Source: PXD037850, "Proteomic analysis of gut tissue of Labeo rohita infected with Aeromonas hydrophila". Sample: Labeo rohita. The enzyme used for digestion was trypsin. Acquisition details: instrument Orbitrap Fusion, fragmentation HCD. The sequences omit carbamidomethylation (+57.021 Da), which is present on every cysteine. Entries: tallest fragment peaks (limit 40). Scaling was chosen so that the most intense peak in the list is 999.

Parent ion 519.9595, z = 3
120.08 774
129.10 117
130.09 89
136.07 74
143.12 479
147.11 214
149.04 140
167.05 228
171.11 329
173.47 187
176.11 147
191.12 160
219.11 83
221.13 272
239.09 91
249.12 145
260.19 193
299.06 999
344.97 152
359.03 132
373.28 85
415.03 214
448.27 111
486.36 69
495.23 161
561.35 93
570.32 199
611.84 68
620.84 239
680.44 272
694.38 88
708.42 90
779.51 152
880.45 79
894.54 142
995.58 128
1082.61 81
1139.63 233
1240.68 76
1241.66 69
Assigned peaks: 147.11 -> y1 +K; 260.19 -> y2 +L; 373.28 -> y3 +I; 486.36 -> y4 +L; 680.44 -> y6 +GH; 779.51 -> y7 +V; 894.54 -> y8 +D; 995.58 -> y9 +T; 1082.61 -> y10 +S; 1139.63 -> y11 +G; 570.32 -> y11 2+; 1240.68 -> y12 +T; 620.84 -> y12 2+; 694.38 -> y13 2+ +F; 171.11 -> b2 +VA; 129.10 -> y1-H2O; 130.09 -> y1-NH3; 611.84 -> y12-H2O 2+; 143.12 -> a2; 191.12 -> internal-AF-CO; 219.11 -> internal-AF; 221.13 -> internal-FT-CO; 249.12 -> internal-FT; 120.08 -> Imm-F
Possible peptides:
1) VAFTGSTDVGHLILK (near certain, 99%)
Mods: none; Calculated mass: 1556.8562 Da; Precursor mass error: +0.3 ppm; Explained intensity: 61%; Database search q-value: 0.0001; Taxon: Labeo rohita